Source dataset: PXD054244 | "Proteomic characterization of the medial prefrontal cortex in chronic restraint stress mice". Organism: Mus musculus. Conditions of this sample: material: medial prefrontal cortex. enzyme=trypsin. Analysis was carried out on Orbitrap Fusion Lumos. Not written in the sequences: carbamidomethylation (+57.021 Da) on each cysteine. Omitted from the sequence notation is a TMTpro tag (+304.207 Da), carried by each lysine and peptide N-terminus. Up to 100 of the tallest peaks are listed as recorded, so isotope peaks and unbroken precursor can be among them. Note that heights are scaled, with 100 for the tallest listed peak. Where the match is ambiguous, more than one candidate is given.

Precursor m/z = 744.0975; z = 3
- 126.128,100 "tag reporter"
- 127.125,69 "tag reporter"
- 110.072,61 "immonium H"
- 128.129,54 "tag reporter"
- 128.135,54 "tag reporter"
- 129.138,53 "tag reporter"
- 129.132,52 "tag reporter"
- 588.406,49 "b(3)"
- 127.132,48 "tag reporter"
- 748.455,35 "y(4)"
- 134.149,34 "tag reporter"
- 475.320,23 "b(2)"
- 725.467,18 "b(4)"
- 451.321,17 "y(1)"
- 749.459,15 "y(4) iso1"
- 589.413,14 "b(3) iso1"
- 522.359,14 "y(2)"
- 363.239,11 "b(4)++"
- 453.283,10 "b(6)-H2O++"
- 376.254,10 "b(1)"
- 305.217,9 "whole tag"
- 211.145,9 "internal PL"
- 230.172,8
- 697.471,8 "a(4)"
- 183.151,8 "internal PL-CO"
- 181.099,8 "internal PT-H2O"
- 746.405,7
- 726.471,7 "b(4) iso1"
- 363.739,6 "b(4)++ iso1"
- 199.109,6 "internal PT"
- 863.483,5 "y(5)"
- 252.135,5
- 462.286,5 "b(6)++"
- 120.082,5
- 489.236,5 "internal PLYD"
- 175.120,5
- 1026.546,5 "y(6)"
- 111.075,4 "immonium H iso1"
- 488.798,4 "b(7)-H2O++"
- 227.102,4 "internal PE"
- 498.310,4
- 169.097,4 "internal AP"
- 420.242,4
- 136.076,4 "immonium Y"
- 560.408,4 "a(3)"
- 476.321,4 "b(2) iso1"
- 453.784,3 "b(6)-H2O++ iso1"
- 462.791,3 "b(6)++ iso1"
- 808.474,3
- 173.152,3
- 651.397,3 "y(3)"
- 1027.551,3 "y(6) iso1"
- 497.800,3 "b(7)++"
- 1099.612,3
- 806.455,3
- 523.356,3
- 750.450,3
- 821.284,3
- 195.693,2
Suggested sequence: AVLHPTAPLYDPEAK
Posterior probability: 99%
Mods: only the fixed ones; Chemical formula: C91[13C]14H166N20[15N]4O28; Theoretical neutral mass: 2229.2654 Da; Error: +2.3 ppm; Matched intensity: 93%; Bond coverage: 12 of 14; Source protein: Mitochondrial Rho GTPase 2 (Rhot2, Q8JZN7); Location: 165-179; Species: Mus musculus; Precursor neutral mass: 2229.271 Da; Order not fixed by the main ion series: P5-T6, P8-L9